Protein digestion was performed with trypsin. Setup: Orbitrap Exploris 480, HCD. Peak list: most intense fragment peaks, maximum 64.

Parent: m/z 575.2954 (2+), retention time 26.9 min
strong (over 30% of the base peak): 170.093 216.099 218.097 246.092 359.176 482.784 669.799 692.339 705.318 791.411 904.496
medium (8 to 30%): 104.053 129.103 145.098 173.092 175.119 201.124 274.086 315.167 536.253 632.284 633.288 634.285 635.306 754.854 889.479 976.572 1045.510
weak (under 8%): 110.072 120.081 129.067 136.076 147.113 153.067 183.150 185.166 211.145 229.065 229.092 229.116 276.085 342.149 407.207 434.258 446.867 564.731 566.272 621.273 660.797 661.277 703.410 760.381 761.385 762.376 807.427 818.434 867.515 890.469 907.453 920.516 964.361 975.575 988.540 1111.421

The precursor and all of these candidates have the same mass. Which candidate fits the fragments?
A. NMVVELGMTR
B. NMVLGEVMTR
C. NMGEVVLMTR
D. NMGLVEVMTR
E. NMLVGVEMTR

E
In terms of matched b and y ions, the counts are 4 for A, 6 for B, 4 for C, 5 for D and 8 for E.

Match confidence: 0.99
Peak identities: Imm-M at 104.05, y1 at 175.12, a2 at 218.10, b2-NH3 at 229.07, b2 at 246.09, b3-NH3 at 342.15, b3 at 359.18, y3 at 407.21, y4 at 536.25, y6 at 692.34, y7 at 791.41, y8 at 904.50